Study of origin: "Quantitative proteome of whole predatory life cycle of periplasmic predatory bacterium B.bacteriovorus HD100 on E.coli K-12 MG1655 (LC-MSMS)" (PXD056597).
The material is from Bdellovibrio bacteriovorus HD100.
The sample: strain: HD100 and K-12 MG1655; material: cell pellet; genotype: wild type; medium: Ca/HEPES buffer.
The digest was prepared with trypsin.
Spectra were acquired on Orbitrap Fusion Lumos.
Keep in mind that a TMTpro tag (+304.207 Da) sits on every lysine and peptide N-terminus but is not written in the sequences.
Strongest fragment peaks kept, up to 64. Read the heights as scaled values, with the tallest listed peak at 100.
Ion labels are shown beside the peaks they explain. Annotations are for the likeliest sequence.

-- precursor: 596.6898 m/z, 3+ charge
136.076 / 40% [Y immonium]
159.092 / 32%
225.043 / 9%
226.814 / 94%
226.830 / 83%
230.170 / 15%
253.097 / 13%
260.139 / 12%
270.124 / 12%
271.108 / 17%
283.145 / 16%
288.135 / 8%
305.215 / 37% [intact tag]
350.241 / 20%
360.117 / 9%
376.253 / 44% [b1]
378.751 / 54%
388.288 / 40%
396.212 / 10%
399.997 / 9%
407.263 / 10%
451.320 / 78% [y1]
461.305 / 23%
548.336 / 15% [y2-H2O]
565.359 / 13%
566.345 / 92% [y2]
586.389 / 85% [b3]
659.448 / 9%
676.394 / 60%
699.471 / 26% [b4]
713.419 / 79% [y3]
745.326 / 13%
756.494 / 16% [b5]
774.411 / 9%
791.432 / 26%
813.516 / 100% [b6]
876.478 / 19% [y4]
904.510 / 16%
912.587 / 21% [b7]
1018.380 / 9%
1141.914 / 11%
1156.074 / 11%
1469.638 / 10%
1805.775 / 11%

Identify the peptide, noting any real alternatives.
APLLGGVYFDK [0.99]

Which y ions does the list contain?
y1, y2, y3 and y4.

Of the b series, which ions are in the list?
b1, b3, b4, b5, b6 and b7.